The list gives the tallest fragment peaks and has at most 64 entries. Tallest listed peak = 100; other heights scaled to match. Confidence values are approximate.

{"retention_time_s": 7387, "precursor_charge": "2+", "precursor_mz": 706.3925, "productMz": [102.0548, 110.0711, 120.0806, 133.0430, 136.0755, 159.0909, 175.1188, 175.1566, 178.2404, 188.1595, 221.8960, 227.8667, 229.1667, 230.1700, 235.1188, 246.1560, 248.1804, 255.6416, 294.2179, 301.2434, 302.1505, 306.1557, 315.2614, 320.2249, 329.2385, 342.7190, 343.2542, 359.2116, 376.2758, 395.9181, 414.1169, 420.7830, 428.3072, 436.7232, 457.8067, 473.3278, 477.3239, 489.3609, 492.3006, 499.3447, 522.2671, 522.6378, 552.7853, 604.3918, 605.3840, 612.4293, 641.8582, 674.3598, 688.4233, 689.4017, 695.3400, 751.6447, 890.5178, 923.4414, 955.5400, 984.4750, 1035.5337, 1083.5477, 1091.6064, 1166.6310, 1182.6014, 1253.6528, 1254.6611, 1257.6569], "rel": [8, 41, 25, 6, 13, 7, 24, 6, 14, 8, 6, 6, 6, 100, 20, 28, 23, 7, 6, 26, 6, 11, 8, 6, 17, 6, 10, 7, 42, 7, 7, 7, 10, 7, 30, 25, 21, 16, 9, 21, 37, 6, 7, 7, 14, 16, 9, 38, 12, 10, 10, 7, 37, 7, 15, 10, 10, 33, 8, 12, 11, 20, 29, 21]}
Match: (+229.16)-VVALYDFEAR
Conf.: 99%
Mods: a TMT 6/10/11-plex tag on the N-terminus
Backbone bonds with an ion: 7 of 9
Protein: Spectrin alpha, erythrocytic 1 (SPTA1, A0ABI7X200)
Protein positions: 1001-1010
Organism: Felis catus
Measured neutral mass: 1410.770 Da
Residues whose order the peaks leave open: Y5-D6, F7-E8
Identified fragments: 175.12 = y(1) +R | 246.16 = y(2) +A | 522.27 = y(4) +FE | 984.48 = y(8) | 1083.55 = y(9) +V | 329.24 = b(1) +(+229.16)-V | 428.31 = b(2) +V | 499.34 = b(3) +A | 612.43 = b(4) +L | 890.52 = b(6) +YD | 1166.63 = b(8) +FE | 301.24 = a(1) | 102.05 = imm E | 120.08 = imm F | 136.08 = imm Y | 230.17 = whole tag

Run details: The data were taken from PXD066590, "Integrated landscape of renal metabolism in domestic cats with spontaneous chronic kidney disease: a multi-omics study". Taxon: Felis catus. Recorded for this sample: material: kidney medulla. The enzyme used for digestion was trypsin. The peptides were measured on Orbitrap Fusion Lumos.